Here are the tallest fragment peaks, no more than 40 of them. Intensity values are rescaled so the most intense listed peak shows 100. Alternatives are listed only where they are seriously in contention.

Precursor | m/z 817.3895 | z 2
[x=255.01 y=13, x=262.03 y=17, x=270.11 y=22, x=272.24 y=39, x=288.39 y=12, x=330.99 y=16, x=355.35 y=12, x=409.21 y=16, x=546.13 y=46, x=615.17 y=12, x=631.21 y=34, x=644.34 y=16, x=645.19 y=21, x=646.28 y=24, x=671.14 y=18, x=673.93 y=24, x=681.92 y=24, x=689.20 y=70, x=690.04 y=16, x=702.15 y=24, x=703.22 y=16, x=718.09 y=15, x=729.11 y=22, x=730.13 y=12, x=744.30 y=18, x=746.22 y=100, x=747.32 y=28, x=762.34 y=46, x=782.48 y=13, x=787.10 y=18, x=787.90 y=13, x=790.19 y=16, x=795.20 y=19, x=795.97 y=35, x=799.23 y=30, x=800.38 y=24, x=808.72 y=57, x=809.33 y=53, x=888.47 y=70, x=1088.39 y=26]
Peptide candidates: {"TGEISREDAEHHPR": 0.99}
Modified residues: none
Elemental formula: C66H104N24O25
Calculated monoisotopic mass: 1632.7604 Da
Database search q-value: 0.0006
Protein: Protein phosphatase PrpC (prpC, O34779)
Protein positions: 148-161
Precursor neutral mass: 1632.764 Da
Assignments: 255.01 [y(2)-17], 270.11 [b(3)-18], 272.24 [y(2)], 409.21 [y(3)], 546.13 [y(4)], 644.34 [b(6)], 673.93 [y(11)^2], 681.92 [b(12)^2], 746.22 [y(6)], 747.32 [y(6) 13C], 808.72 [precursor-18^2], 809.33 [precursor-17^2], 888.47 [b(8)], 1088.39 [b(10)]

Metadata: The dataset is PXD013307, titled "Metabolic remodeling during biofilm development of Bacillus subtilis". The material is from Bacillus subtilis subsp. subtilis NCIB 3610 = ATCC 6051 = DSM 10. The sample: strain: NCIB 3610; material: pellicle biofilm cells; time: 32 h. Proteolysis: trypsin. The technique used to fragment the peptides was HCD. MS2 resolution: low (0.5 m/z tolerance).